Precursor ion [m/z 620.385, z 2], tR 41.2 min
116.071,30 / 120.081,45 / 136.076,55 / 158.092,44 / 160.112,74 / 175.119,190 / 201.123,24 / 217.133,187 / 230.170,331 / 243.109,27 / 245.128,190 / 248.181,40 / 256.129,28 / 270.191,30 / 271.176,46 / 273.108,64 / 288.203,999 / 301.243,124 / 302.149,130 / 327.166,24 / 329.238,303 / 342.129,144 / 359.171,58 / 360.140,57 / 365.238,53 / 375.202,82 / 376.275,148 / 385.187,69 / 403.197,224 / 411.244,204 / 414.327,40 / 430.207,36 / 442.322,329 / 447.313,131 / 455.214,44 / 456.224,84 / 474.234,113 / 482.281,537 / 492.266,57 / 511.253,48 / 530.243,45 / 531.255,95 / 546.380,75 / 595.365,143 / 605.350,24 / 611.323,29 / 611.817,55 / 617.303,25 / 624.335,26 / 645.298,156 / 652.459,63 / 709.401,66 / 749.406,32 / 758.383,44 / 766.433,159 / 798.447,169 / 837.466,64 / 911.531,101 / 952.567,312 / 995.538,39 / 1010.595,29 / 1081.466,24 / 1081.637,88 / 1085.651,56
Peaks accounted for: y1 175.119 | y2 288.203 | y7 798.447 | y8 911.531 | b1 329.238 | b2 442.322 | b4 652.459 | b7 952.567 | y1-NH3 158.092 | y2-H2O 270.191 | y2-NH3 271.176 | a1 301.243 | a2 414.327 | internal-PLGQD 511.253 | internal-PLGQDL 624.335 | intact tag 230.170
Peptide call: (tmt)-VLPLGQDLR
Reliability: very strong
Alternative assignments: none found
PTMs: a TMT 6/10/11-plex tag on the N-terminus
Calculated mass: 1238.7550 Da
Cleavages seen: 5 of 8
Residues the ladder does not order: P3-L4, G5-D7

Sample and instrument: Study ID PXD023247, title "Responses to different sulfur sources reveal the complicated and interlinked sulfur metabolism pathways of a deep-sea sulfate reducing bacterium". Species: Oceanidesulfovibrio marinus. The protein sample was treated with trypsin for digestion. MS instrument: Q Exactive Plus | fragmentation: HCD.